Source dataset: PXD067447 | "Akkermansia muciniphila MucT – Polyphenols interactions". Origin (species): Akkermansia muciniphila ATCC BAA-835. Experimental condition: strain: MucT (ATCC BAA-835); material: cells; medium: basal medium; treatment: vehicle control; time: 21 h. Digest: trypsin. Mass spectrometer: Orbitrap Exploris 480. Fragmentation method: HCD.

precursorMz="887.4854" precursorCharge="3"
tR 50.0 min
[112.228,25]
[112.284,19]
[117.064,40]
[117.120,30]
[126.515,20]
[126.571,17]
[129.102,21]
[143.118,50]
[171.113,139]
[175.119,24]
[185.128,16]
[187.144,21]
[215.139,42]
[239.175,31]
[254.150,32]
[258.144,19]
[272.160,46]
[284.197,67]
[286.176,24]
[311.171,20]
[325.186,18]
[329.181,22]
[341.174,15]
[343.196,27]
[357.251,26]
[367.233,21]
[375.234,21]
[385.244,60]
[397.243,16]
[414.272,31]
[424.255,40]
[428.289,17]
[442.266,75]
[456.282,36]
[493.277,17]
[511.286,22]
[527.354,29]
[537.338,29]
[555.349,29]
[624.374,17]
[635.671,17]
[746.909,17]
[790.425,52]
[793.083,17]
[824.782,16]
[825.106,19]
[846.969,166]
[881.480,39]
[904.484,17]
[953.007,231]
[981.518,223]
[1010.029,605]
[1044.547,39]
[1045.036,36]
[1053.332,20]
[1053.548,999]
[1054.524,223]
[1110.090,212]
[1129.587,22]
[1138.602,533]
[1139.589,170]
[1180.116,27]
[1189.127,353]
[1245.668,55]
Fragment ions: y20++ 1053.548, y19++ 1010.029, y22++ 1138.602, y23++ 1189.127, y17++ 953.007, y18++ 981.518, y21++ 1110.090, y15++ 846.969, b2+ 171.113, b5+ 442.266, b3+ 284.197, b4+ 385.244, y24++ 1245.668, y14++ 790.425, a2+ 143.118, internal LTG 272.160, internal LT 215.139, b5-H2O+ 424.255, y20-H2O++ 1044.547, parent-H2O+++ 881.480, y20-NH3++ 1045.036, internal LTG-H2O 254.150, a5+ 414.272, b6+ 555.349, b6-H2O+ 537.338, a6+ 527.354, internal ALTG 343.196, y23-H2O++ 1180.116, a4+ 357.251, internal ALT 286.176, y1+ 175.119, y22-H2O++ 1129.587, b4-H2O+ 367.233, internal LT-CO 187.144, y3+ 375.234, internal GLS 258.144, y13++ 746.909, b7-H2O+ 624.374, y23+++ 793.083, y16++ 904.484, internal AL 185.128
Ranked matches:
1. VALTGLSGGPDLSSVFSLLGREETVR (99%)
Modified residues: none | Error: +6.1 ppm | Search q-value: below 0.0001 | Source protein: Glutamate--tRNA ligase (gltX, B2UN91) | Residues: 400-425